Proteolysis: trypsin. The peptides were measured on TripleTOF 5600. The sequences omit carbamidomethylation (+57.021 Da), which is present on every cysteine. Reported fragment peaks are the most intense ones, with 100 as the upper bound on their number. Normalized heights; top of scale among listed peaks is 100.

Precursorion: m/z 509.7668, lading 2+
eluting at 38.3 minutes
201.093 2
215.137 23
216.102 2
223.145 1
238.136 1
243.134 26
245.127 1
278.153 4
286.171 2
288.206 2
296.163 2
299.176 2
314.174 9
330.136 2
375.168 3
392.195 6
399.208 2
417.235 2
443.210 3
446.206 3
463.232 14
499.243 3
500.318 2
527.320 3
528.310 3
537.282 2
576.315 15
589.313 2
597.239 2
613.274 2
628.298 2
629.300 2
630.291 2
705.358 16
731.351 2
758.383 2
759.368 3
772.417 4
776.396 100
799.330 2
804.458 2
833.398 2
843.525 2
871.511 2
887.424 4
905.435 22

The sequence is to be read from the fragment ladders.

The precursor appears at m/z 509.7668 with charge 2+; its neutral mass is 1017.519 Da.

Reading from the C-terminal end, the y series starts at water plus a proton (19.018):
y2 278.153: +259.135 = maybe K + M; order not shown
y3 392.195: +114.042 = N
y4 463.232: +71.037 = A
y5 576.315: +113.083 = L/I
y6 705.358: +129.043 = E
y7 776.396: +71.038 = A
y8 905.435: +129.039 = E
From the final y ion to the full peptide (MH+): 113.09 = L/I

The b series is read from the N-terminus and starts from a proton (1.007):
b2 243.134: +242.127 = maybe E + L/I, or K + N; order not shown
b3 314.174: +71.040 = A
b4 443.210: +129.036 = E

Result: LEAELAN<gap 259.135>, incomplete where a mass is shown. Leu and Ile weigh the same, so both are written L.

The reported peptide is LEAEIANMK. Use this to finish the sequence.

259.135: MK, 259.135 by calculation
Total: 1017.516 Da calculated, 1017.519 Da from the precursor.

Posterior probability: 99%
Peak annotations:
* 215.14 = a(2)
* 243.13 = b(2)
* 278.15 = y(2)
* 296.16 = b(3)-18
* 314.17 = b(3)
* 375.17 = y(3)-17
* 392.20 = y(3)
* 443.21 = b(4)
* 446.21 = y(4)-17
* 463.23 = y(4)
* 576.32 = y(5)
* 705.36 = y(6)
* 758.38 = y(7)-18
* 759.37 = y(7)-17
* 776.40 = y(7)
* 887.42 = y(8)-18
* 905.44 = y(8)